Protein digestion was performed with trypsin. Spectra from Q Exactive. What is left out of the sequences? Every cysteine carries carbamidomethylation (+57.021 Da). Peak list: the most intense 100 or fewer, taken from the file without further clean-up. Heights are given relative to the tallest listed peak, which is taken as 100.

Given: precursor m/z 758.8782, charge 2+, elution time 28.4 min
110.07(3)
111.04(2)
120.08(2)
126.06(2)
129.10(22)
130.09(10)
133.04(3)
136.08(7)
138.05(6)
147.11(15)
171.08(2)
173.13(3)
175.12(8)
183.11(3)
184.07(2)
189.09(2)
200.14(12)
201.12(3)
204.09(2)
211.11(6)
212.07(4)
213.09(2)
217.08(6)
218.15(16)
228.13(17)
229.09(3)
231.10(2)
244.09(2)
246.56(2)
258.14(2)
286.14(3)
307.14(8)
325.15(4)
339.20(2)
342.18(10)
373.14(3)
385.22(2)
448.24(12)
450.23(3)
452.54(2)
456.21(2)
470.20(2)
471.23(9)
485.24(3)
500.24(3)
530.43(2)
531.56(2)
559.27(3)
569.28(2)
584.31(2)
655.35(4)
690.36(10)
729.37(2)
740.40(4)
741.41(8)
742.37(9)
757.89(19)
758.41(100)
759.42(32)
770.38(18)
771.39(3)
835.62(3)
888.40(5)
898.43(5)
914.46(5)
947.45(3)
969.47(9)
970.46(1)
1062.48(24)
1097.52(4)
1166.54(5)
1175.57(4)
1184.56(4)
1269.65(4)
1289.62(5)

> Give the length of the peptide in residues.
It has 13 residues.

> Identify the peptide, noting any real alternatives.
INNLDEQLETEAK, 99%

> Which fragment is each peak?
1062.48 -> y(9) | 129.10 -> y(1)-H2O | 228.13 -> b(2) | 218.15 -> y(2) | 147.11 -> y(1) | 448.24 -> y(4) | 200.14 -> a(2) | 130.09 -> y(1)-NH3 | 342.18 -> b(3) | 690.36 -> y(6) | 211.11 -> b(2)-NH3 | 1289.62 -> y(11) | 1175.57 -> y(10) | 325.15 -> b(3)-NH3 | 947.45 -> y(8) | 229.09 -> int(NN) | 201.12 -> y(2)-NH3 | 559.27 -> y(5)-H2O | 373.14 -> int(DEQ) | 213.09 -> int(ET-H2O) | 231.10 -> int(ET)
Looks chimeric with: RAQDLADQAQSLAK (2+), giving 471.23 -> b(4) | 584.31 -> b(5) | 655.35 -> b(6) | 770.38 -> b(7) | 898.43 -> b(8) | 969.47 -> b(9) | 1184.56 -> b(11)